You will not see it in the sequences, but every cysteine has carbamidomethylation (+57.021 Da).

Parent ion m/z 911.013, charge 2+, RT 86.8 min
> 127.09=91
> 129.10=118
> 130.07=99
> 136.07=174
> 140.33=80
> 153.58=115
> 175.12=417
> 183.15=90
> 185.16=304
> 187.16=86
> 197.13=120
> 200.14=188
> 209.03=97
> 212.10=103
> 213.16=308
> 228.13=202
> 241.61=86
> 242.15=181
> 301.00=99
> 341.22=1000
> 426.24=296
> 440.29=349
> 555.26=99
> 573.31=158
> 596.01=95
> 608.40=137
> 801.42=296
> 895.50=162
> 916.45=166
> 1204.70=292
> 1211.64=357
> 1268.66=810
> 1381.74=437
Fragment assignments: b3 = 341.22, y12 = 1268.66, y13 = 1381.74, y1 = 175.12, y11 = 1211.64, b4 = 440.29, b2 = 213.16, a2 = 185.16, y7 = 801.42, y4 = 426.24, internal QV = 228.13, internal QV-CO = 200.14, internal IQ = 242.15, y8 = 916.45, y5 = 573.31, internal PV = 197.13
Possible peptides:
1) VIQVIGPVVDVEFPPGR - 99%
Calculated monoisotopic mass: 1820.0196 Da | Bonds covered: 10 of 16 | Source protein: ATP synthase subunit beta (atpD, A0A0K2G7Z8) | Taxon: Nitrospira moscoviensis | Observed mass: 1820.011 Da

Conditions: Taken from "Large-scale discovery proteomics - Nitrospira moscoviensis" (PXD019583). This one is from Nitrospira moscoviensis. Experimental condition: run type: fraction series; strain: M-1; genome: NZ_CP011801.1; material: cells; medium: NOB mineral salts medium with nitrite; setting: membrane bioreactor, steady state; extract: soluble protein fraction, high pH reversed-phase fractionated; fraction: high pH fraction 8. The protease used was trypsin. The spectra were recorded on Q Exactive.